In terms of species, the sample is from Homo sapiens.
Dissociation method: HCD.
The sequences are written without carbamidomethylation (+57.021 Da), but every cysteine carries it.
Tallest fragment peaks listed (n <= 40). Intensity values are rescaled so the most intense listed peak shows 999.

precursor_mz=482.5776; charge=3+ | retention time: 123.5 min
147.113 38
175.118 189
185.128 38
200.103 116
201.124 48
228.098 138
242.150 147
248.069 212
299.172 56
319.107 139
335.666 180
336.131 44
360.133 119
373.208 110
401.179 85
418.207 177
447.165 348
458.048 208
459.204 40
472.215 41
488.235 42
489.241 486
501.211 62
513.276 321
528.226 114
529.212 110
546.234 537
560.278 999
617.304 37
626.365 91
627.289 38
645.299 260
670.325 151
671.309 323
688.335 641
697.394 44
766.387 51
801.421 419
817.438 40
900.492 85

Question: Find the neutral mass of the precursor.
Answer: 1444.711 Da, i.e. (m/z − 1.00728) × 3.

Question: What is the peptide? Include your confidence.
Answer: SCAQVVLQAANER
Assignment confidence: high, 99%

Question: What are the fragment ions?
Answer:
* 560.278 = y(5)
* 688.335 = y(6)
* 546.234 = b(5)
* 489.241 = y(4)
* 801.421 = y(7)
* 447.165 = b(4)
* 671.309 = y(6)-NH3
* 645.299 = b(6)
* 248.069 = b(2)
* 175.118 = y(1)
* 335.666 = y(6)-H2O^2
* 418.207 = y(3)
* 670.325 = y(6)-H2O
* 242.150 = int(LQ)
* 319.107 = b(3)
* 360.133 = int(CAQ)
* 200.103 = int(AQ)
* 528.226 = b(5)-H2O
* 529.212 = b(5)-NH3
* 401.179 = y(3)-NH3
* 900.492 = y(8)
* 299.172 = int(AQV)
* 472.215 = y(4)-NH3
* 459.204 = int(CAQV)
* 627.289 = b(6)-H2O
* 617.304 = a(6)

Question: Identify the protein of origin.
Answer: Fascin (FSCN1, Q16658), residues 259 to 271.

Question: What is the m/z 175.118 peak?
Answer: That's y(1) at m/z 175.118, in other words the last residue (R), charge 1+.

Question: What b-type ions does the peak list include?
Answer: b2, b3, b4, b5 and b6.